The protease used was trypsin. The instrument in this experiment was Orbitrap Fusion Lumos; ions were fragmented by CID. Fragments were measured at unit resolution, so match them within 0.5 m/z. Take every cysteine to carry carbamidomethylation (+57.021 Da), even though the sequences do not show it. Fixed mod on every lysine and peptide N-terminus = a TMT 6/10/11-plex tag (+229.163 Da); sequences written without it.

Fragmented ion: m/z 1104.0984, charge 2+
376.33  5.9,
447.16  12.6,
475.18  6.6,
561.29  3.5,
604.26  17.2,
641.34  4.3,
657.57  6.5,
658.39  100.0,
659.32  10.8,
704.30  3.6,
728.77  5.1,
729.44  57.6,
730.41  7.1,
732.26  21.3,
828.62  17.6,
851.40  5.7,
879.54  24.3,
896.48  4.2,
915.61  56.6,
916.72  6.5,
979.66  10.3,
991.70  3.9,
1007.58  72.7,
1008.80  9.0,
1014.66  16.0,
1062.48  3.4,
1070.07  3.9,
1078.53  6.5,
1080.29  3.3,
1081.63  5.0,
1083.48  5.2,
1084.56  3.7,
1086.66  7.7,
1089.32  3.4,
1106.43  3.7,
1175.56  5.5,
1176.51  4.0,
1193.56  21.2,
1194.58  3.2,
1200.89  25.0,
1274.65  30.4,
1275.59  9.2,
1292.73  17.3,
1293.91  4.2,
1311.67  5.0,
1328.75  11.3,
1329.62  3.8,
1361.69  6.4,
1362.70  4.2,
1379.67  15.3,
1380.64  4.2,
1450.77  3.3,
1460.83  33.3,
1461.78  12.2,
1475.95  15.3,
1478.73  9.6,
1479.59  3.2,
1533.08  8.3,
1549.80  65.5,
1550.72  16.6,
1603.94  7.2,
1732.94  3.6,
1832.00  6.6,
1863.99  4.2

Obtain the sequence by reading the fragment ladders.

The neutral mass calculated from the precursor m/z 1104.0984 and charge 2+ is 2206.182 Da.

y-ion series, C-terminus onward, starting at 19.018 (water plus a proton):
y1 376.33: +357.31 = K(+229.16)
y3 561.29: +184.96 = a gap that may be A + N, or G + Q (this step gives no order)
y4 658.39: +97.10 = P
y5 729.44: +71.05 = A
y6 828.62: +99.18 = V
y7 915.61: +86.99 = S
y8 1014.66: +99.05 = V
y(n) 1200.89: +186.23 = a gap that may be W, or A + D, or E + G, or S + V (this step gives no order)
y(n) 1328.75: +127.86 = Q
y(n) 1475.95: +147.20 = F
y(n) 1603.94: +127.99 = Q
y(n) 1863.99: +260.05 = a gap that may be E + M, or F + L/I, or L/I + M(+15.99), or P + Y (this step gives no order)
MH+ exceeds the last y ion by 343.20, corresponding to N with the terminal +229.16

Start at 1.007 (a proton) and follow the b series from the N-terminus:
b2 475.18: +474.17 = a gap that may be M + N, after taking off the terminal +229.16 (this step gives no order)
b3 604.26: +129.08 = E
b4 732.26: +128.00 = Q
b5 879.54: +147.28 = F
b6 1007.58: +128.04 = Q
b7 1106.43: +98.85 = V
b8 1193.56: +87.13 = S
b9 1292.73: +99.17 = V
b10 1379.67: +86.94 = S
b11 1478.73: +99.06 = V
b12 1549.80: +71.07 = A
b(n) 1832.00: +282.20 = residues not identified by this step
Between the last b ion and the whole peptide (MH+ - H2O): 357.18 = K(+229.16)

The complement of y 1863.99 lies 130.97 from b 475.18: M

Reading, N- to C-terminus: NMEQFQVSVSVAP<184.96>K (unresolved stretches are given as masses).

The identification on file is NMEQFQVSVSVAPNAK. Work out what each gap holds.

184.96 = NA (calculated 185.080)
The peptide's calculated mass is 2206.182 Da.

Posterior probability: 99%
Peak assignments: y1 at 376.33, a2 or y2 at 447.16, b2 at 475.18, y3 at 561.29, b3 at 604.26, y4-NH3 at 641.34, y4 at 658.39, y4 13C at 659.32, a4 at 704.30, y5 at 729.44, y5 13C at 730.41, b4 at 732.26, y6 at 828.62, a5 at 851.40, b5 at 879.54, y7 at 915.61, y7 13C at 916.72, a6 at 979.66, b6 at 1007.58, y8 at 1014.66, a7 at 1078.53, b7 at 1106.43, b8-H2O at 1175.56, b8 at 1193.56, b8 13C at 1194.58, y10 at 1200.89, b9-H2O at 1274.65, b9 at 1292.73, b9 13C at 1293.91, y11-NH3 at 1311.67, y11 at 1328.75, y11 13C at 1329.62, b10-H2O at 1361.69, b10 at 1379.67, b10 13C at 1380.64, a11 at 1450.77, b11-H2O at 1460.83, y12 at 1475.95, b11 at 1478.73, b11 13C at 1479.59, b12 at 1549.80, b12 13C at 1550.72, y13 at 1603.94, b15 at 1832.00, y15 at 1863.99